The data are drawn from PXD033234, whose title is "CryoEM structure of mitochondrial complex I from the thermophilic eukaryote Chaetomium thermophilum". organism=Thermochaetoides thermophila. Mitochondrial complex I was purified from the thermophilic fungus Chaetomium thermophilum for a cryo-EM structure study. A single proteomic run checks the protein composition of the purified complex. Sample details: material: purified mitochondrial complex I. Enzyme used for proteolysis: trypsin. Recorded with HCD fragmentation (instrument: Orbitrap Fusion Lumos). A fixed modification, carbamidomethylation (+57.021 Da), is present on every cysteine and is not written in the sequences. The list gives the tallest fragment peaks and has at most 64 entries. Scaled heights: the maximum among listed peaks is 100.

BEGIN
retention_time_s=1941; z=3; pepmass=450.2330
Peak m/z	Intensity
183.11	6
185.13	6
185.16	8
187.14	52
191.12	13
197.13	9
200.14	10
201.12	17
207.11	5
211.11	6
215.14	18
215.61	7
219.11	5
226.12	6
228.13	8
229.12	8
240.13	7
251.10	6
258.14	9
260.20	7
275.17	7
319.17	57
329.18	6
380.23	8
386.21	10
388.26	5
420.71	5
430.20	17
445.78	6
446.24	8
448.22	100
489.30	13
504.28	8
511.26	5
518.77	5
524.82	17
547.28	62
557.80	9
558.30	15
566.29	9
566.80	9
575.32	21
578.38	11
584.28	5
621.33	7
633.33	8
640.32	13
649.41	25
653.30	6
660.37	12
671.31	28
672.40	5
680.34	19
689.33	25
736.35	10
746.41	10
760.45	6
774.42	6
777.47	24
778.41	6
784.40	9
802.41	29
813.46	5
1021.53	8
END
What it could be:
- KAEWSSLVEGSR	99%
Chemical formula: C58H93N17O20
Theoretical neutral mass: 1347.6783 Da
Mass error: -0.8 ppm
Cleavages seen: 6 of 11
Protein: 3-hydroxy-3-methylglutaryl coenzyme A reductase (CTHT_0055290, G0SBZ0)
Organism: Chaetomium thermophilum
Neutral mass: 1347.677 Da
Matched peaks: b2-NH3+ (183.11), b2+ (200.14), internal SL (201.12), internal VE-H2O (211.11), y4-H2O++ (215.61), internal VE (229.12), y3+ (319.17), b3+ (329.18), y4-H2O+ (430.20), y4+ (448.22), y5+ (547.28), b5-H2O+ (584.28), y6+ (660.37), b6-H2O+ (671.31), b6+ (689.33), a7+ (774.42), b7-H2O+ (784.40), b7+ (802.41)